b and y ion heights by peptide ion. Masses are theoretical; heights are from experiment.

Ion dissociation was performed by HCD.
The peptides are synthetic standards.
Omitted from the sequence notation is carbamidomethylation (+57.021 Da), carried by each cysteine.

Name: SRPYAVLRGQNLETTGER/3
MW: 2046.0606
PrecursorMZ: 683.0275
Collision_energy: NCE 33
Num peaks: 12
175.119 294 y1
244.140 235 b2
563.278 118 y5
674.362 118 b6
692.321 118 y6
742.902 118 b13^2
772.413 176 y14^2
853.945 118 y15^2
872.460 59 b16^2
902.471 999 y16^2
936.982 176 b17^2
1104.528 59 y10

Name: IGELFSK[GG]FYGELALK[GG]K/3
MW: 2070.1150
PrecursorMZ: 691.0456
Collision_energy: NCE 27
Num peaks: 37
147.113 90 y1
171.113 280 b2
300.155 779 b3
343.732 70 y5^2
389.251 230 y2
408.253 20 y6^2
413.239 240 b4
436.764 40 y7^2
445.243 20 b7^2
502.335 350 y3
518.295 130 y8^2
560.308 150 b5
573.372 659 y4
591.830 70 y9^2
600.308 20 b9^2
628.819 20 b10^2
647.340 60 b6
686.456 400 y5
693.340 100 b11^2
712.898 220 y10^2
749.882 50 b12^2
756.414 589 y11^2
815.499 180 y6
829.949 879 y12^2
872.520 799 y7
886.491 460 y13^2
889.478 120 b7
951.012 280 y14^2
963.012 30 b15^2
979.523 999 y15^2
1035.583 320 y8
1036.546 280 b8
1182.652 200 y9
1199.609 60 b9
1256.631 20 b10
1385.674 70 b11
1511.822 30 y11

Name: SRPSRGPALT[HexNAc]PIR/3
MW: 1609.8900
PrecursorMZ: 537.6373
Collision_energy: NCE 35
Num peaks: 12
175.119 889 y1
193.132 20 y3^2
244.140 280 b2
292.667 230 b5^2
321.178 140 b6^2
385.256 170 y3
405.222 40 b8^2
461.764 50 b9^2
684.386 999 y11^2
718.896 120 b12^2
970.557 50 y7
1027.578 110 y8

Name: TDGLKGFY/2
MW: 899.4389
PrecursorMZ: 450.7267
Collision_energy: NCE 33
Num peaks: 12
182.081 999 y1
217.082 689 b2
258.145 30 b5^2
274.103 290 b3
329.150 90 y2
387.187 40 b4
514.266 819 y4
572.304 190 b6
627.350 110 y5
684.372 639 y6
719.372 140 b7
799.398 310 y7

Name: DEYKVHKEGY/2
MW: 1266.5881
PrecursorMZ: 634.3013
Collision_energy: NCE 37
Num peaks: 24
182.081 480 y1
239.103 320 y2
245.077 999 b2
317.153 20 y5^2
366.687 20 y6^2
368.145 40 y3
408.140 140 b3
430.735 220 y7^2
450.732 140 b7^2
496.240 979 y4
512.267 290 y8^2
515.254 180 b8^2
536.235 90 b4
543.764 80 b9^2
576.788 60 y9^2
633.299 969 y5
635.304 330 b5
732.367 539 y6
772.362 160 b6
860.462 390 y7
900.457 50 b7
1023.526 160 y8
1029.500 20 b8
1086.521 20 b9

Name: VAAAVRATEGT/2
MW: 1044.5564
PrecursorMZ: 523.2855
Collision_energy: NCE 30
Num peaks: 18
120.066 100 y1
171.113 669 b2
177.087 110 y2
242.150 240 b3
306.130 20 y3
313.187 100 b4
412.255 20 b5
438.233 20 y9^2
568.357 40 b6
634.315 160 y6
639.394 30 b7
733.384 260 y7
740.441 80 b8
804.421 340 y8
869.484 170 b9
875.458 999 y9
926.505 80 b10
946.495 340 y10

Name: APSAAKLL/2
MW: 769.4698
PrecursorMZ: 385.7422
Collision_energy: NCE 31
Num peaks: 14
132.102 190 y1
169.097 270 b2
245.186 110 y2
256.129 170 b3
327.166 250 b4
350.224 999 y7^2
373.281 230 y3
398.203 30 b5
444.318 190 y4
515.355 160 y5
526.298 20 b6
602.387 609 y6
639.382 30 b7
699.440 40 y7

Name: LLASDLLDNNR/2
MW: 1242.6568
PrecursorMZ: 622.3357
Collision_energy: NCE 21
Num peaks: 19
175.119 20 y1
227.175 659 b2
289.162 30 y2
298.213 190 b3
385.245 50 b4
403.205 80 y3
473.733 20 y8^2
500.271 150 b5
509.252 200 y9^2
518.232 310 y4
565.794 140 y10^2
631.316 370 y5
726.440 100 b7
744.400 160 y6
841.467 40 b8
859.427 200 y7
946.459 390 y8
1017.496 999 y9
1130.580 40 y10

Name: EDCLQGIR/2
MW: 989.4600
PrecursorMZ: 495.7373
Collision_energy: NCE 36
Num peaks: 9
175.119 639 y1
245.077 80 b2
288.203 80 y2
345.224 959 y3
405.107 120 b3
473.283 999 y4
586.367 639 y5
746.398 420 y6
861.425 150 y7

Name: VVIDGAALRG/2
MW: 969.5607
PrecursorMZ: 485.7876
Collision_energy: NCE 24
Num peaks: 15
199.144 729 b2
232.140 20 y2
312.228 100 b3
345.224 30 y3
386.719 210 y8^2
416.262 80 y4
427.255 50 b4
436.253 40 y9^2
448.272 40 b9^2
487.299 50 y5
544.320 260 y6
555.314 10 b6
659.347 480 y7
772.431 999 y8
871.500 60 y9

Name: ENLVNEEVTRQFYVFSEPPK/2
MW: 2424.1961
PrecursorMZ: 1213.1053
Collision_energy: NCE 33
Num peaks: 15
147.113 40 y1
244.093 70 b2
244.166 250 y2
341.218 999 y3
357.177 80 b3
456.245 20 b4
470.261 30 y4
557.293 40 y5
704.361 60 y6
730.362 20 b12^2
811.894 20 b13^2
861.428 20 b14^2
966.493 20 y8
1184.591 20 b10
1459.718 30 b12